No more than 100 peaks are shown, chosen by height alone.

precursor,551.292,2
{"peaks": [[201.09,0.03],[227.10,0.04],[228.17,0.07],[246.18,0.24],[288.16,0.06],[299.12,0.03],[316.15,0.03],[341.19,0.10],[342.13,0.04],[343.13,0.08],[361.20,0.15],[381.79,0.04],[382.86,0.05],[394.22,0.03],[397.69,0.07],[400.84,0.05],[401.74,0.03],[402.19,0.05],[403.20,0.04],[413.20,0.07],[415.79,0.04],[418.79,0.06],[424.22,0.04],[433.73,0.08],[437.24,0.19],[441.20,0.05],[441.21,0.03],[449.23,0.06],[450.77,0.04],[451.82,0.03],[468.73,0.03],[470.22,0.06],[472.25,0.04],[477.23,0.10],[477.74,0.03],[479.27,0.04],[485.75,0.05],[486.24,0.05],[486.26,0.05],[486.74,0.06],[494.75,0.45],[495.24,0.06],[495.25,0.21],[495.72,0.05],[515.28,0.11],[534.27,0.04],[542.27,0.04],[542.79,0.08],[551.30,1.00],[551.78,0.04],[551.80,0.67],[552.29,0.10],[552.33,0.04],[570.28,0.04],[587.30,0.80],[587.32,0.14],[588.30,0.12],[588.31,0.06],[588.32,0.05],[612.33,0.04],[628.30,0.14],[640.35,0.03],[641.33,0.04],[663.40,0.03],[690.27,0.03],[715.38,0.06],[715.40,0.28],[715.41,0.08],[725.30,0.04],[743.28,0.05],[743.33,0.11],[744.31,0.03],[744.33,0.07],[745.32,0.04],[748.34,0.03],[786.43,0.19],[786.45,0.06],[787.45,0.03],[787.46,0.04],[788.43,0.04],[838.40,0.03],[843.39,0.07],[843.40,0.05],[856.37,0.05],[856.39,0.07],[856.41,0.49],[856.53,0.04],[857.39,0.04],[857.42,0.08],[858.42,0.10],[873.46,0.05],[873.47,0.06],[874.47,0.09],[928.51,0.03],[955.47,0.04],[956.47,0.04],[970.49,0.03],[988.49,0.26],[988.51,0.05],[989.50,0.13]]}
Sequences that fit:
1. LN[Deamidated]SAKPEDVK (99%)
Formula: C47H80N12O18
Calculated mass: 1100.5714 Da
Intensity explained: 58%
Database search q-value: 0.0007
Observed mass: 1100.569 Da
Assigned peaks:
| m/z | ion |
|---|---|
| 228.17 | y2-H2O+ |
| 288.16 | a3+ |
| 299.12 | b3-NH3+ |
| 316.15 | b3+ |
| 437.24 | y8++ |
| 441.20 | internal PEDV |
| 470.22 | internal KPED |
| 485.75 | y9-H2O++ |
| 486.24 | y9-NH3++ |
| 486.26 | y9-H2O++ iso1 |
| 494.75 | y9++ |
| 495.25 | y9++ iso1 |
| 515.28 | b5+ |
| 551.30 | precursor++ |
| 551.80 | precursor++ iso1 |
| 570.28 | y5-NH3+ |
| 587.30 | y5+ |
| 588.30 | y5+ iso1 |
| 612.33 | b6+ |
| 715.40 | y6+ |
| 786.43 | y7+ |
| 838.40 | b8-H2O+ |
| 856.41 | b8+ |
| 857.42 | b8+ iso1 |
| 873.47 | y8+ |
| 955.47 | b9+ |
| 956.47 | b9+ iso1 |
| 970.49 | y9-H2O+ |
| 988.49 | y9+ |
| 989.50 | y9+ iso1 |

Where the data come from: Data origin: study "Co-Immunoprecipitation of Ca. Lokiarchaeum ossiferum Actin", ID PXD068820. Sample: Candidatus Lokiarchaeum ossiferum. Recorded for this sample: material: formaldehyde-crosslinked cell lysate; treatment: anti-Lokiactin antibody pull-down; extract: immunoprecipitation, on-bead digest. Digestion was done with trypsin. Measurements were performed with timsTOF HT as the instrument.